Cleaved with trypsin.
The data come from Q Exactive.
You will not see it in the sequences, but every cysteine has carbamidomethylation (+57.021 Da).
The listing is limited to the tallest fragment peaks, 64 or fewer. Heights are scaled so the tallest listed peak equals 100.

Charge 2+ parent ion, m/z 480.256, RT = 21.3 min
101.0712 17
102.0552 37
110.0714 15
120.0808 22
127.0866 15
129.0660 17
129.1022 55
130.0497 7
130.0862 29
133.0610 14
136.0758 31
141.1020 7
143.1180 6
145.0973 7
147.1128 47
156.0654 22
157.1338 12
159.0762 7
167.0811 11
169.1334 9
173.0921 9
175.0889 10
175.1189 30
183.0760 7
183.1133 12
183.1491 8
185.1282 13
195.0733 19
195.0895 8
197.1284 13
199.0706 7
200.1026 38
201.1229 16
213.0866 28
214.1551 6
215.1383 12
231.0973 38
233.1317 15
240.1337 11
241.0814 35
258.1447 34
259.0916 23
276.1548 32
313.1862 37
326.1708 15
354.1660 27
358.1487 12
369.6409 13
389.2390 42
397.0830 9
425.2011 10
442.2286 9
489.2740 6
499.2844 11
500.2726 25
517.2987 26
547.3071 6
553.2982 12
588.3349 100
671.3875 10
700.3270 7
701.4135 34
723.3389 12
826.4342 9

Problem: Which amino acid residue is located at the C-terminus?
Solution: It is lysine (K).

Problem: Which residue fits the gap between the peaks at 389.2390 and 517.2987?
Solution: They sit 128.0597 apart, and that matches glutamine (Q) (residue mass 128.0586).

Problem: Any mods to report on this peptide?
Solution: No modification to report.

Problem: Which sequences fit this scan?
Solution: EEIAQIEK
Reliability: confident, 99%
Runners-up: -

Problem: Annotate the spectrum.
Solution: 147.1128 is y1; 276.1548 is y2; 389.2390 is y3; 517.2987 is y4; 588.3349 is y5; 701.4135 is y6; 259.0916 is b2; 129.1022 is y1-H2O; 130.0862 is y1-NH3; 258.1447 is y2-H2O; 499.2844 is y4-H2O; 500.2726 is y4-NH3; 241.0814 is b2-H2O; 354.1660 is b3-H2O; 425.2011 is b4-H2O; 102.0552 is a1; 231.0973 is a2; 157.1338 is int IA-CO; 185.1282 is int IA; 200.1026 is int AQ; 313.1862 is int IAQ; 442.2286 is int EIAQ; 101.0712 is imm(Q)

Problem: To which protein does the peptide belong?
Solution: Glycine cleavage system P protein (LOC104243601, A0A1U7YE93, Nicotiana sylvestris), residues 958 to 965 (not unique: other genes encoding it, 2).

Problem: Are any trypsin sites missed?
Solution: It has none.